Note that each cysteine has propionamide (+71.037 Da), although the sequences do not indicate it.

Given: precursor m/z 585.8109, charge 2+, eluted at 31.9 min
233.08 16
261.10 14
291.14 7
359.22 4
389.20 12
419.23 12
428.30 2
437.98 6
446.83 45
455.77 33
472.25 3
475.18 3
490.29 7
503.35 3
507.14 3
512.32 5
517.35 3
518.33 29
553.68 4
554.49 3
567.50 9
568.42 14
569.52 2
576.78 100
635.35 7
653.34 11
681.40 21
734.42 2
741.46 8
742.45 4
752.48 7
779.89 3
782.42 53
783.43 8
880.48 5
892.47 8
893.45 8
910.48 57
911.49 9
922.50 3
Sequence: FLQTYVQSGK
Estimated probability: 0.99
Modified residues: none
Explained intensity: 85%
Backbone bonds with an ion: 7 of 9
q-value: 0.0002
Precursor neutral mass: 1169.607 Da
Order not shown by the fragments: S8-K10
Ion assignments:
291.14,y3
419.23,y4
518.33,y5
681.40,y6
782.42,y7
910.48,y8
455.77,y8 2+
512.32,y9 2+
261.10,b2
389.20,b3
490.29,b4
653.34,b5
752.48,b6
880.48,b7
892.47,y8-H2O
446.83,y8-H2O 2+
472.25,b4-H2O
635.35,b5-H2O
734.42,b6-H2O
233.08,a2
576.78,precursor-H2O 2+
783.43,y7 isotope
911.49,y8 isotope

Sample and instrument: Sample details: run type: fraction series; organism: Methanosaeta and Candidatus Velamenicoccus archaeovorus (enrichment culture); material: cells; medium: methanogenic medium with limonene as carbon source; extract: 10 000 S pellet (10kS cells); fraction: gel slice 04. The proteins underwent trypsin digestion. Instrument: LTQ Orbitrap Velos (fragmentation by CID). The fragment scans are low resolution (about ±0.5 m/z).